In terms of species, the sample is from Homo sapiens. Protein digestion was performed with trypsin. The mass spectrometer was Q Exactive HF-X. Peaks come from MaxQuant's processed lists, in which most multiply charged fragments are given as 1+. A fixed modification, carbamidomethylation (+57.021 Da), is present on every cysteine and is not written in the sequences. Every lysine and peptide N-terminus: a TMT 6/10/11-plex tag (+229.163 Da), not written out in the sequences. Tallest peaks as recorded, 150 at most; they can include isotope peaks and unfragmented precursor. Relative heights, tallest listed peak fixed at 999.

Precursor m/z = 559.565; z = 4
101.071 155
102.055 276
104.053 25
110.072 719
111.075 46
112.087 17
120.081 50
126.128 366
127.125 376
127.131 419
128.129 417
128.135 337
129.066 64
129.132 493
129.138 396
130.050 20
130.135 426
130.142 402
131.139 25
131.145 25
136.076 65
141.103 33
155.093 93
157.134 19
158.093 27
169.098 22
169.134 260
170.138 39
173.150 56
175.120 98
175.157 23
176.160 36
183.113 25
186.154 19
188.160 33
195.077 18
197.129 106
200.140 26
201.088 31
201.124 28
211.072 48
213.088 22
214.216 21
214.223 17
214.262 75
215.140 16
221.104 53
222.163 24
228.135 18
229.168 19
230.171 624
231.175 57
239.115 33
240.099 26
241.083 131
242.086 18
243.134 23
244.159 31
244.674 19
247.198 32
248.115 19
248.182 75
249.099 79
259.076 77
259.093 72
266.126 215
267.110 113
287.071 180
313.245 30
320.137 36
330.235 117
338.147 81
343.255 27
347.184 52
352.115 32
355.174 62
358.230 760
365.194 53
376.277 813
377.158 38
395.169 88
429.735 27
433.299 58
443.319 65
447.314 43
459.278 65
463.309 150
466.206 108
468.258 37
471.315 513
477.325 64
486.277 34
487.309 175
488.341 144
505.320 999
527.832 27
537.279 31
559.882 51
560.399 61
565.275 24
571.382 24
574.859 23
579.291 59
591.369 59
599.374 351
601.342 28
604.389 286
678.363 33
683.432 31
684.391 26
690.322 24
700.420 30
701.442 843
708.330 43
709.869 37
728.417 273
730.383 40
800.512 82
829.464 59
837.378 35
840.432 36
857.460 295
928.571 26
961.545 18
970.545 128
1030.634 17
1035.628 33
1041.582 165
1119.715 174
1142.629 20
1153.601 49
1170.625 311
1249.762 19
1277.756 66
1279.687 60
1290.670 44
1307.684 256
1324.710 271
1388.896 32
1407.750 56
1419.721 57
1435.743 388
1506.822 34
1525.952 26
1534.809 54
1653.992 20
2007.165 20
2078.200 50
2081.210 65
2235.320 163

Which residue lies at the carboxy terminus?
That is lysine (K).

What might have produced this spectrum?
QLQEELAEHQVPVEK (confidence 99%)

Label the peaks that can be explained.
Q immonium	101.071
E immonium	102.055
H immonium	110.072
H immonium isotope	111.075
reporter ion	126.128
reporter ion	127.125
reporter ion	127.131
reporter ion	128.129
reporter ion	128.135
reporter ion	129.132
reporter ion	129.138
reporter ion	130.135
reporter ion	130.142
reporter ion	131.139
reporter ion	131.145
int VP-CO	169.134
int VP-CO isotope	170.138
int VP	197.129
int QV-CO	200.140
int AE	201.088
int EL-CO	215.140
int QV	228.135
cleaved tag	230.171
cleaved tag isotope	231.175
int EH-CO	239.115
int EE-H2O	241.083
int EE-H2O isotope	242.086
int EL	243.134
y2-H2O 2+	244.159
int EH-H2O	249.099
int EE	259.093
int HQ	266.126
int EH	267.110
int AEH-H2O	320.137
a1	330.235
int AEH	338.147
b1	358.230
int HQV	365.194
y1	376.277
int EHQ-H2O	377.158
int EHQ	395.169
a2	443.319
int AEHQ	466.206
b2	471.315
y2-H2O	487.309
y2	505.320
a3	571.382
b3	599.374
y3	604.389
y4-H2O	683.432
a4	700.420
y4	701.442
b10-NH3 2+	709.869
b4	728.417
y5	800.512
a5	829.464
b5-NH3	840.432
b5	857.460
y6	928.571
b6	970.545
b7	1041.582
a8	1142.629
b8-NH3	1153.601
b8	1170.625
a9	1279.687
b9	1307.684
a10	1407.750
b10	1435.743
a11	1506.822
b11	1534.809